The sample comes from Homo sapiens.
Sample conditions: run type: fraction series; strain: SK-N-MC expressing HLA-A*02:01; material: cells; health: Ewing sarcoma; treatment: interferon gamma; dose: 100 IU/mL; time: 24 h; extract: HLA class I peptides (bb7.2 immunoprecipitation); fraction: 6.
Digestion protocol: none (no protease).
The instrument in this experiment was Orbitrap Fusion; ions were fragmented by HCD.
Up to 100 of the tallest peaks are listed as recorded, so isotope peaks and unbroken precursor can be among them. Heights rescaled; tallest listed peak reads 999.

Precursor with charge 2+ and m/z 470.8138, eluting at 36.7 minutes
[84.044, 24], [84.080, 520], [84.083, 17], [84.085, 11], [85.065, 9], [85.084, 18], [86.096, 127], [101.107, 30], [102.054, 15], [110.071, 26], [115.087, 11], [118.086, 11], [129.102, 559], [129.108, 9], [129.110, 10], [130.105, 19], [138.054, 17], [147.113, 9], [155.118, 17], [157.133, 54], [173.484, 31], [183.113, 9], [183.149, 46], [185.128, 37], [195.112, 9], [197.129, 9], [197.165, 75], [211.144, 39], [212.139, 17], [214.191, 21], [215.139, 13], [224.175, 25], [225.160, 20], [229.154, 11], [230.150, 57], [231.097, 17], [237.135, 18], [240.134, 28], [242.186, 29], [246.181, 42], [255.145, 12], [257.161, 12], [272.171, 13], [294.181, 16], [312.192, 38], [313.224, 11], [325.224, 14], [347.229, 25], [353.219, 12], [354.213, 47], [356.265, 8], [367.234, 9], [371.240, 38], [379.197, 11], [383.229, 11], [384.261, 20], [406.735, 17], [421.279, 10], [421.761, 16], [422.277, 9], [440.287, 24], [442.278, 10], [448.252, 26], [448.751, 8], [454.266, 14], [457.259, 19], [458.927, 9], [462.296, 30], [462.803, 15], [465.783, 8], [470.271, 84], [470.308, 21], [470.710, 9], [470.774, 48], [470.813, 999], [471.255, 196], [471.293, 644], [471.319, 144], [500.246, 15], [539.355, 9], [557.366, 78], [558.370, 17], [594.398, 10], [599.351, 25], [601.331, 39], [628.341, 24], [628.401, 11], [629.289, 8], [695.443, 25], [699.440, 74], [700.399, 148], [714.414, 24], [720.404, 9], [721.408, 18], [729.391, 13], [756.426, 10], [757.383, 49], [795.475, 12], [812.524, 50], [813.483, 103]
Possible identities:
1) KIAAPLTKV - 0.99
Mods: none
Chemical formula: C44H81N11O11
Bonds covered: 7 of 8
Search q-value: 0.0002
Observed mass: 939.613 Da
Order taken from the database: P5-L6
Peak annotations:
84.08 imm. K-NH3
86.10 imm. L/I
101.11 a1
118.09 y1
214.19 a2
224.18 b2-H2O
225.16 b2-NH3
229.15 y2-NH3
240.13 internal AAP
242.19 b2
246.18 y2
294.18 internal PLT-H2O
312.19 internal PLT
313.22 b3
347.23 y3
353.22 internal IAAP
356.27 a4
367.23 b4-NH3
383.23 internal APLT
384.26 b4
440.29 internal PLTK
462.30 parent-NH3++
470.81 parent++
471.32 parent++ iso1
539.36 y5-H2O
557.37 y5
558.37 y5 iso1
594.40 b6
628.40 y6
695.44 b7
699.44 y7
812.52 y8